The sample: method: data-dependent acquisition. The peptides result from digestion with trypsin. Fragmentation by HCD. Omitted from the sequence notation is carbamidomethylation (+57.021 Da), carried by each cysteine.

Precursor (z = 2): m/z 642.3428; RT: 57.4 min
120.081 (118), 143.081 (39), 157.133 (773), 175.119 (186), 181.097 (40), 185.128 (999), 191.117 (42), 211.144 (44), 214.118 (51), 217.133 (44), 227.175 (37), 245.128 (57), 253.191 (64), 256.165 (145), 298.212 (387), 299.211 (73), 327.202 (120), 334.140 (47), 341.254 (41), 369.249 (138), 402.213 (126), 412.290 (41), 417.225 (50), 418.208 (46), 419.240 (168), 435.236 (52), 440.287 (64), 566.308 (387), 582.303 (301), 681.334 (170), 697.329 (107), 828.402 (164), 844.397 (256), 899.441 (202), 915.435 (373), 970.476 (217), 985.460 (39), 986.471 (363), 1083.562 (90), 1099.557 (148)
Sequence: ALLAAFDFP[Oxidation]FR
Assignment confidence: fair, 70%
Not ruled out: another sequence or form [speculative, 30%]
Peak identities: 185.13 (b2), 157.13 (a2), 298.21 (b3), 915.44 (y7), 986.47 (y8), 582.30 (y4), 844.40 (y6), 175.12 (y1), 1099.56 (y9), 256.17 (int LAA), 369.25 (b4), 120.08 (imm. F), 697.33 (y5), 440.29 (b5), 435.24 (y3), 417.23 (y3-H2O), 334.14 (int AFD), 418.21 (y3-NH3), 341.25 (a4), 412.29 (a5), 143.08 (int AA), 227.18 (int LL)